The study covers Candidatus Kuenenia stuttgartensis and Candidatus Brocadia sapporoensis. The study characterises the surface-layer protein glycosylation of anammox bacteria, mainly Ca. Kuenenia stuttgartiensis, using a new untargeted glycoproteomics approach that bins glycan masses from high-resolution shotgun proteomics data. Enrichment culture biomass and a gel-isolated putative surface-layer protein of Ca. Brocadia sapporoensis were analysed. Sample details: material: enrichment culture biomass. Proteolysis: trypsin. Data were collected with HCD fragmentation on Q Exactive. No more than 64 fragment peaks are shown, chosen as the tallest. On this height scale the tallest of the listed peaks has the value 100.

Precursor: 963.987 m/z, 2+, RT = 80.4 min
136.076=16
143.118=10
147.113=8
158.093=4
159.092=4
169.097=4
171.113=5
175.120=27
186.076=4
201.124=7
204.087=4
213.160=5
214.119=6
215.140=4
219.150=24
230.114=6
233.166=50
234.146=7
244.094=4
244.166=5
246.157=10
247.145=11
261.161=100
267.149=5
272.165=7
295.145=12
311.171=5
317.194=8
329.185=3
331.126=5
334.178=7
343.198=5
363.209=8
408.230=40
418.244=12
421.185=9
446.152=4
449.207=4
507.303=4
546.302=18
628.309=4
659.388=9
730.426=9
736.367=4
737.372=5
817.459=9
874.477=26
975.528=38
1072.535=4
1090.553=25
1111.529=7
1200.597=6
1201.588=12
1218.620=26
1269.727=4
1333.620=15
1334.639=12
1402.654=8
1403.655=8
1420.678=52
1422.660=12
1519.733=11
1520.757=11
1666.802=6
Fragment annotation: 175.120 y1, 246.157 y2, 317.194 y3, 418.244 y4, 546.302 y5, 659.388 y6, 730.426 y7, 817.459 y8, 874.477 y9, 975.528 y10, 1090.553 y11, 1218.620 y12, 1420.678 y14, 1519.733 y15, 1666.802 y16, 261.161 b2, 408.230 b3, 507.303 b4, 158.093 y1-17, 1072.535 y11-18, 1200.597 y12-18, 1201.588 y12-17, 1402.654 y14-18, 1403.655 y14-17, 233.166 a2, 219.150 internal FV-28, 230.114 internal QT, 244.094 internal DQ, 247.145 internal FV, 267.149 internal FF-28, 295.145 internal FF, 329.185 internal GSAI, 331.126 internal SDQ, 334.178 internal FVS, 343.198 internal IQT, 446.152 internal SDQD, 449.207 internal FVSD
Top candidate: LFFVSDQDTGSAIQTAAR
Posterior probability: 0.99
Modifications: none
Chemical formula: C84H131N23O29
Protein match: peptidoglycan lytic exotransglycosylase (MltA, Q1Q7F3)
Measured neutral mass: 1925.959 Da